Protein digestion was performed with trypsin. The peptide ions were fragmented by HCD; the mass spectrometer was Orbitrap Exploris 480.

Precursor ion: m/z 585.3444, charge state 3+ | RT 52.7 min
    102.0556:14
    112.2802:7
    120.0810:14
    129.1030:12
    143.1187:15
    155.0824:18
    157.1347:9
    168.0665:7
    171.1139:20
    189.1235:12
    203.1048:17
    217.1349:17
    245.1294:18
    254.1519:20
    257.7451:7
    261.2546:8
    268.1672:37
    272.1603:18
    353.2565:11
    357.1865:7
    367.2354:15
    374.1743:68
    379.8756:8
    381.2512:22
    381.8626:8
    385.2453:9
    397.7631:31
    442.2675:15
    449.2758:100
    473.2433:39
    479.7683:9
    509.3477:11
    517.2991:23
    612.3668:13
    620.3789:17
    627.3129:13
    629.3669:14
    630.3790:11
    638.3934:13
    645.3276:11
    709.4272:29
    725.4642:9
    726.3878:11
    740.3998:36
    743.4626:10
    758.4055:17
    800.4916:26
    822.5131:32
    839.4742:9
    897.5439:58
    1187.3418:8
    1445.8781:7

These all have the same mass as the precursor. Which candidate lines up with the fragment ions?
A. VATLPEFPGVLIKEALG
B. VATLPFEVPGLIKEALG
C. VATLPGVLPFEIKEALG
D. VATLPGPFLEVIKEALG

B (VATLPFEVPGLIKEALG). Count the b and y ions that match: 8 for A, 12 for B, 7 for C and 6 for D.

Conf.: 99%
Peak identities: 449.2758 is y9^2; 374.1743 is int PFE; 897.5439 is y9; 473.2433 is int PFEV; 268.1672 is int PGL; 740.3998 is b7-H2O; 800.4916 is y8; 517.2991 is y5; 381.2512 is int PGLI; 171.1139 is b2; 254.1519 is b3-H2O; 272.1603 is b3; 245.1294 is int PF; 155.0824 is int PG; 758.4055 is b7; 217.1349 is int PF-CO; 143.1187 is a2; 367.2354 is b4-H2O; 442.2675 is int IKEA; 102.0556 is immonium E; 120.0810 is immonium F; 629.3669 is b6; 627.3129 is int PFEVPG; 612.3668 is y6-H2O; 189.1235 is y2; 630.3790 is y6; 509.3477 is int PGLIK; 743.4626 is y7; 385.2453 is b4; 839.4742 is b8-H2O; 725.4642 is y7-H2O